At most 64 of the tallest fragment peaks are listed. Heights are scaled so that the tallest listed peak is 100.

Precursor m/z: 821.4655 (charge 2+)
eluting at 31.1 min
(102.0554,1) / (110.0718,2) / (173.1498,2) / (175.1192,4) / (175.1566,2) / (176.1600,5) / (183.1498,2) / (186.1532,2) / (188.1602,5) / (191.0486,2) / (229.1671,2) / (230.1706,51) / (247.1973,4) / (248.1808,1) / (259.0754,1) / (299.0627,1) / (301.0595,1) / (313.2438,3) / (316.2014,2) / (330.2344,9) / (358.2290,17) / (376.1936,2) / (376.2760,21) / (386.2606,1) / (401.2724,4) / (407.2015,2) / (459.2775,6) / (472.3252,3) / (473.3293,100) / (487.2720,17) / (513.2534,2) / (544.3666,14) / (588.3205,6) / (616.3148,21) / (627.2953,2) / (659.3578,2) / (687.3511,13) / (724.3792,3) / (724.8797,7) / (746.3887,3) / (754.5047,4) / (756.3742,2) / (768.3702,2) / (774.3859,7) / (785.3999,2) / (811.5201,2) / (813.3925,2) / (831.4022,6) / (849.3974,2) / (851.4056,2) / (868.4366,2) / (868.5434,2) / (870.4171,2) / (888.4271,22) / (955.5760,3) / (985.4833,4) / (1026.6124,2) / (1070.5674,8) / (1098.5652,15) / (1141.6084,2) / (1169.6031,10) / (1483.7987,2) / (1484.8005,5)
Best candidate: [TMT6plex]-QEEASGGPLAPK[TMT6plex]
Match confidence: 99%
Also possible: none close
Formula: C66[13C]8H122N16[15N]2O23
Calculated monoisotopic mass: 1640.9139 Da
Precursor error: +1.5 ppm
Species: Mus musculus
Order not shown by the fragments: none
Annotation: 102.0554: imm E, 230.1706: cleaved tag, 330.2344: a1, 358.2290: b1, 376.2760: y1, 459.2775: a2, 473.3293: y2, 487.2720: b2, 544.3666: y3, 588.3205: a3, 616.3148: b3, 659.3578: a4, 687.3511: b4, 746.3887: a5, 754.5047: y5, 756.3742: b5-H2O, 774.3859: b5, 811.5201: y6, 813.3925: b6-H2O, 831.4022: b6, 868.5434: y7, 870.4171: b7-H2O, 888.4271: b7, 955.5760: y8, 985.4833: b8, 1026.6124: y9, 1070.5674: a9, 1098.5652: b9, 1141.6084: a10, 1169.6031: b10

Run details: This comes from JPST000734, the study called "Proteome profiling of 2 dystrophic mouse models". Organism of origin: Mus musculus. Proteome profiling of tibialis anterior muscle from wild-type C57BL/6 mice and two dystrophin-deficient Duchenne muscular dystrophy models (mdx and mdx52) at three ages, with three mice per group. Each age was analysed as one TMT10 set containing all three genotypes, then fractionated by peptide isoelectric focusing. Sample conditions: strain: C57BL/6 background; material: tibialis anterior muscle; health: mixed: healthy and Duchenne muscular dystrophy models; time: 16 weeks of age; multiplexed genotypes: wild type, mdx, mdx52 (3 mice each); fraction: IEF fraction 47. Proteolysis was carried out with trypsin. MS instrument: Q Exactive | fragmentation: HCD.